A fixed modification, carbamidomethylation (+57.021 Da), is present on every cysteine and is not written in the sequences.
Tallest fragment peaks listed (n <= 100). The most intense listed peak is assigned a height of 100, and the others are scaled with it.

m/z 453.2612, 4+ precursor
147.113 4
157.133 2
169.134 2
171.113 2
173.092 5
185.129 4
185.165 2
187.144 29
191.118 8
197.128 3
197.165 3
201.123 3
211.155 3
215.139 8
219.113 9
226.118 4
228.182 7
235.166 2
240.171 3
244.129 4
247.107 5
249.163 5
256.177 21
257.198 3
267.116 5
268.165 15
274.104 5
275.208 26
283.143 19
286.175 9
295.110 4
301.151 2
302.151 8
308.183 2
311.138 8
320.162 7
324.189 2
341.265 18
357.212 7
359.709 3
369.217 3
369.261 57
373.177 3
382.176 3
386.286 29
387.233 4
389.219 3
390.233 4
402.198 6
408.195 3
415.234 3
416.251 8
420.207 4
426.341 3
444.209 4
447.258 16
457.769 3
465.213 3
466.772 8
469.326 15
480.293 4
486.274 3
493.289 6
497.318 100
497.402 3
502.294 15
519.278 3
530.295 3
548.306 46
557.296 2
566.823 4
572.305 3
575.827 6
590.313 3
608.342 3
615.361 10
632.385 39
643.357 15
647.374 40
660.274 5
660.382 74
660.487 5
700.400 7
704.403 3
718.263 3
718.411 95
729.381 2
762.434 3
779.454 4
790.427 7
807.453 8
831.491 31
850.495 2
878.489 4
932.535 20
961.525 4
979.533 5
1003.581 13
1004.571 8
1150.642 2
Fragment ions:
- 147.113: y1
- 275.208: y2
- 390.233: y3
- 447.258: y4
- 548.306: y5
- 647.374: y6
- 324.189: y6++
- 718.411: y7
- 359.709: y7++
- 831.491: y8
- 416.251: y8++
- 932.535: y9
- 466.772: y9++
- 1003.581: y10
- 502.294: y10++
- 1150.642: y11
- 575.827: y11++
- 256.177: b2
- 369.261: b3
- 497.318: b4
- 249.163: b4++
- 660.382: b5
- 807.453: b6
- 878.489: b7
- 979.533: b8
- 257.198: y2-H2O
- 530.295: y5-H2O
- 700.400: y7-H2O
- 457.769: y9-H2O++
- 493.289: y10-H2O++
- 566.823: y11-H2O++
- 480.293: b4-NH3
- 643.357: b5-NH3
- 790.427: b6-NH3
- 961.525: b8-H2O
- 228.182: a2
- 341.265: a3
- 469.326: a4
- 632.385: a5
- 779.454: a6
- 850.495: a7
- 157.133: internal IA-CO
- 171.113: internal AV
- 173.092: internal AT
- 185.129: internal IA
- 187.144: internal TI-CO
- 191.118: internal FA-CO
- 197.128: internal TI-H2O
- 201.123: internal VT
- 215.139: internal TI
- 219.113: internal FA
- 244.129: internal DK
- 268.165: internal ATI-H2O
- 274.104: internal TGD
- 283.143: internal YF-CO
- 286.175: internal ATI
- 301.151: internal GDK
- 302.151: internal FAT-H2O
- 311.138: internal YF
- 320.162: internal FAT
- 357.212: internal ATIA
- 382.176: internal YFA
- 402.198: internal TGDK
Potential peptides: {"RVIQYFATIAVTGDKK": "99%"}
Modified residues: none
Mass error: +0.5 ppm
Backbone bonds with an ion: 14 of 15
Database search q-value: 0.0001
Measured neutral mass: 1809.016 Da

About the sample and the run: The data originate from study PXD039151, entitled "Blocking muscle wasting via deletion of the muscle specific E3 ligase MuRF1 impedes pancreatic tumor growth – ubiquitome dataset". The sample was taken from Mus musculus. Sample conditions: material: tibialis anterior muscle (pooled); extract: diGly (K-ε-GG) ubiquitin remnant peptide enrichment. Digestion was done with trypsin. Run on Orbitrap Fusion Lumos, fragmented with HCD.